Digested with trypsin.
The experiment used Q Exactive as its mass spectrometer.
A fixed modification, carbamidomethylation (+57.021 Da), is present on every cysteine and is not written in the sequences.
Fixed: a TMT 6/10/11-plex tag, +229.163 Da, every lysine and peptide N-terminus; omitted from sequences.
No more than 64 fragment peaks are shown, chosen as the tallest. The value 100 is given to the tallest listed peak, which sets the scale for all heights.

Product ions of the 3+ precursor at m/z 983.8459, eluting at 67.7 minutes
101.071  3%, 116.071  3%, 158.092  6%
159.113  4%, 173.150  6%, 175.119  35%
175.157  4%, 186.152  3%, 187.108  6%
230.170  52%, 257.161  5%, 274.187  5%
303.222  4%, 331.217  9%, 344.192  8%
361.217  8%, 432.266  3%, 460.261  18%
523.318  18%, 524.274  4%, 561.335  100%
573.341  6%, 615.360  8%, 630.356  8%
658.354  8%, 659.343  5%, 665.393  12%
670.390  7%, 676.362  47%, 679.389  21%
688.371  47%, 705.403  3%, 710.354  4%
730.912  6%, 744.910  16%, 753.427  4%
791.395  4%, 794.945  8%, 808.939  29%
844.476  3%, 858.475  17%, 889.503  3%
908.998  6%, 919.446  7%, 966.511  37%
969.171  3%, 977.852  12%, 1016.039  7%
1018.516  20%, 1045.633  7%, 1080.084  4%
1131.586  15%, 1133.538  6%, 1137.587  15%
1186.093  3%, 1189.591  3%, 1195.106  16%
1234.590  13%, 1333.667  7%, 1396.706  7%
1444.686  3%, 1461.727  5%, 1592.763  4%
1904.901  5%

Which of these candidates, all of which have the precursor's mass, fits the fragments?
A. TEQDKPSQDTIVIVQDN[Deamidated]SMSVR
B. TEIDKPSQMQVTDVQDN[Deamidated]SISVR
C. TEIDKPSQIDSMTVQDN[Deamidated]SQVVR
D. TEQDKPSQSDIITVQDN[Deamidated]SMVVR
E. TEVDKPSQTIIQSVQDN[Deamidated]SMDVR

The answer is B.

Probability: 99%
Interpreted peaks: imm. Q 101.07; y(1)-NH3+ 158.09; internal-SV-CO 159.11; y(1)+ 175.12; internal-SV 187.11; tag ion 230.17; y(2)-NH3+ 257.16; y(2)+ 274.19; a(1)+ 303.22; b(1)+ 331.22; y(3)-NH3+ 344.19; y(3)+ 361.22; a(2)+ 432.27; b(2)+ 460.26; b(5)++ 523.32; y(5)+ 561.34; b(3)+ 573.34; b(7)++ 615.36; y(6)-H2O+ 658.35; b(8)-H2O++ 670.39; y(6)+ 676.36; b(8)++ 679.39; b(4)+ 688.37; b(9)++ 744.91; y(7)+ 791.40; b(10)++ 808.94; b(11)++ 858.48; b(12)++ 909.00; y(8)+ 919.45; b(13)++ 966.51; b(14)++ 1016.04; y(9)+ 1018.52; b(5)+ 1045.63; b(15)++ 1080.08; y(18)++ 1131.59; y(10)+ 1133.54; b(16)++ 1137.59; b(17)-H2O++ 1186.09; b(17)++ 1195.11; y(11)+ 1234.59; y(12)+ 1333.67; y(13)-NH3+ 1444.69; y(13)+ 1461.73; y(14)+ 1592.76; y(17)+ 1904.90